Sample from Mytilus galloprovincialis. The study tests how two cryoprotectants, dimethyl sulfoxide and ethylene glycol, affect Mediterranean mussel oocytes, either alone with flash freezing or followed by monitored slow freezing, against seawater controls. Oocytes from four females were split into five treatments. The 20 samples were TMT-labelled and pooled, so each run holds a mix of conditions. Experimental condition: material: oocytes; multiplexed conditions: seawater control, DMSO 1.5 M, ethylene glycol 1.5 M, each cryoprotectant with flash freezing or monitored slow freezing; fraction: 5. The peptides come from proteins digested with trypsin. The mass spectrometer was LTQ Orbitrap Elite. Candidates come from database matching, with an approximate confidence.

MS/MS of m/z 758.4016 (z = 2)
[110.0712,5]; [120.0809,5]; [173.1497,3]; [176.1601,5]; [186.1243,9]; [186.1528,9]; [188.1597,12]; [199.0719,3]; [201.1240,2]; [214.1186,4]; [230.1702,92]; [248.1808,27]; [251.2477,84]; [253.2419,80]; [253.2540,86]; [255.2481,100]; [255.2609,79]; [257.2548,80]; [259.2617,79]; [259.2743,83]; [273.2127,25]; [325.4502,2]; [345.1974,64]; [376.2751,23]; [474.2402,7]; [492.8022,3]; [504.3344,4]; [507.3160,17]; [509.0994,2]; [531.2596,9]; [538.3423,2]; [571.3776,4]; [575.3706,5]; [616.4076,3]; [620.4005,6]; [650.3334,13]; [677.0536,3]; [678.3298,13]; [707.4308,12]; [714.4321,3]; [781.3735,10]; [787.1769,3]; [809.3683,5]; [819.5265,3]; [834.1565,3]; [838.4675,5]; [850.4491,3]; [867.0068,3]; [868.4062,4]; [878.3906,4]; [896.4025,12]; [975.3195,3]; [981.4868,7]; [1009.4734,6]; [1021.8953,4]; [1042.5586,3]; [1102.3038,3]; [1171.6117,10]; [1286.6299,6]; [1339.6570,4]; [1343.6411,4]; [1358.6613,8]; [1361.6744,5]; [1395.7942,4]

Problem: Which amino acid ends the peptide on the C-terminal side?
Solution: K, that is, lysine.

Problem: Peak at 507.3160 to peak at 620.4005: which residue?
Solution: A residue mass of 113.0841, that of leucine or isoleucine (L/I), matches the observed gap of 113.0845.

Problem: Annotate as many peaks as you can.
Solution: 120.0809 -> Imm-F, 230.1702 -> intact tag, 345.1974 -> b1, 376.2751 -> y1, 474.2402 -> b2, 507.3160 -> y2, 531.2596 -> b3, 620.4005 -> y3, 650.3334 -> a4, 678.3298 -> b4, 707.4308 -> y4, 781.3735 -> a5, 809.3683 -> b5, 838.4675 -> y5, 868.4062 -> a6, 878.3906 -> b6-H2O, 896.4025 -> b6, 1042.5586 -> y7, 1171.6117 -> y8

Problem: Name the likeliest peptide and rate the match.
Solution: [TMT6plex]-N[Deamidated]EGFMSLMK[TMT6plex]
Estimated confidence: 99%